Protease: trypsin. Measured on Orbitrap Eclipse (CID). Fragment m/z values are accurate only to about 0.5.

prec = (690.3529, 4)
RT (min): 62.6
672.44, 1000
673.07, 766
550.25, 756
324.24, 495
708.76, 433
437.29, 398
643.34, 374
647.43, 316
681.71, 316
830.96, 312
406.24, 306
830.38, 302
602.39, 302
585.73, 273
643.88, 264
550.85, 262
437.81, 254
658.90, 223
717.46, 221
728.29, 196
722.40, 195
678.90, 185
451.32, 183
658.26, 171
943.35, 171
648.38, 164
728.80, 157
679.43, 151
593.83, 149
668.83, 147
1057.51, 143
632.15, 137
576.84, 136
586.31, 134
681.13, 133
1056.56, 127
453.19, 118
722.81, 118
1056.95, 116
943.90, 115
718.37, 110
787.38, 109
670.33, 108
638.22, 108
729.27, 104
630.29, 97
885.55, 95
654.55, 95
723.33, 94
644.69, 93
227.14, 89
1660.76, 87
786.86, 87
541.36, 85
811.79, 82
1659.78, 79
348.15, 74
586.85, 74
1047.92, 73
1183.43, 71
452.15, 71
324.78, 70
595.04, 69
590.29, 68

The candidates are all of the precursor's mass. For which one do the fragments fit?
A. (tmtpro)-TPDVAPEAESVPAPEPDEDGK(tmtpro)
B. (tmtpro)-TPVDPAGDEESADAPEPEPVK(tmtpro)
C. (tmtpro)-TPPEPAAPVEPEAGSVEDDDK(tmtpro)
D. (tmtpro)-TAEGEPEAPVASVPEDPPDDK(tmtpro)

Answer: B
Matched b and y ions per candidate: 6 for A, 16 for B, 4 for C and 6 for D.

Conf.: secure
Matched peaks:
* 451.32 = y1 +K(tmtpro)
* 550.25 = y2 +V
* 647.43 = y3 +P
* 324.24 = y3^2
* 437.29 = y5^2 +PE
* 643.34 = y9^2
* 678.90 = y10^2 +A
* 722.40 = y11^2 +S
* 787.38 = y12^2 +E
* 406.24 = b1 +(tmtpro)-T
* 602.39 = b3 +PV
* 717.46 = b4 +D
* 885.55 = b6 +PA
* 1057.51 = b8 +GD
* 593.83 = b9^2 +E
* 658.26 = b10^2 +E
* 1659.78 = b14
* 830.38 = b14^2
* 943.35 = b16^2 +PE
* 1056.56 = b18^2 +PE
* 728.29 = b12-18^2
* 670.33 = y10-17^2 or y10-18^2
* 452.15 = y1+i
* 648.38 = y3+i
* 718.37 = b4+i
* 1660.76 = b14+i